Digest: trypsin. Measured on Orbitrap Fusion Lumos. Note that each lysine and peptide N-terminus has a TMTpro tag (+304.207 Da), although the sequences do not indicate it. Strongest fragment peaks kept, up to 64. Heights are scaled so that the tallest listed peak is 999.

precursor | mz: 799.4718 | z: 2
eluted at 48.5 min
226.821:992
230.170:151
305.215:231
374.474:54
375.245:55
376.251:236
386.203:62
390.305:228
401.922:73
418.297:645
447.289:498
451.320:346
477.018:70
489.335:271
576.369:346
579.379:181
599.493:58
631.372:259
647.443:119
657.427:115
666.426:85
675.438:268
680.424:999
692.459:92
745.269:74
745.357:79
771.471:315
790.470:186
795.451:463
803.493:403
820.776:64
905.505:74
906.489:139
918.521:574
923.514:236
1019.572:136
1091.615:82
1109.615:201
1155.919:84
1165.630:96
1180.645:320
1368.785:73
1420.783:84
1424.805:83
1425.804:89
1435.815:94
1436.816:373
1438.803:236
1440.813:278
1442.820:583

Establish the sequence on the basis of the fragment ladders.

Converting the precursor at m/z 799.4718 (2+) to neutral mass gives 1596.929 Da.

y ladder (C-terminus first), start = water + proton (19.018):
y1 451.320: +432.302 = K(+304.21)
y2 579.379: +128.059 = Q
y3 680.424: +101.045 = T
y4 795.451: +115.027 = possibly D
y5 923.514: +128.063 = Q
y7 1109.615: +186.101 = possibly S + V (order not shown)
y8 1180.645: +71.030 = A
What remains between the final y ion and the whole peptide (MH+)? 417.29 = L/I with the terminal +304.21

b series, read from the N-terminus, starting from a proton (1.007):
b1 418.297: +417.290 = L/I with the terminal +304.21
b2 489.335: +71.038 = A
b3 576.369: +87.034 = S
b4 675.438: +99.069 = V
b5 803.493: +128.055 = Q
b6 918.521: +115.028 = possibly D
b7 1019.572: +101.051 = T
Last b ion to MH+ minus water: 560.35 = possibly K(+304.21) + Q (order not shown)

So far the sequence reads LASVQ<115.028>TQK, with masses in place of the unread parts. Each L may be isoleucine.

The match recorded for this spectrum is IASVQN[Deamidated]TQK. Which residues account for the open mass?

115.028 Da is N[Deamidated], whose residues add up to 115.027.
Peptide mass: 1596.933 Da (calculated).

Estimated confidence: 0.99
Marked peaks:
ion	m/z
intact tag	305.22
int(ASVQ)	386.20
a1	390.31
b1	418.30
y1	451.32
b2	489.34
b3	576.37
y2	579.38
a4	647.44
b4-H2O	657.43
b4	675.44
y3	680.42
parent-H2O 2+	790.47
y4	795.45
b5	803.49
y5-H2O	905.51
y5-NH3	906.49
b6	918.52
y5	923.51
b7	1019.57
y7-H2O	1091.62
y7	1109.62
y8	1180.65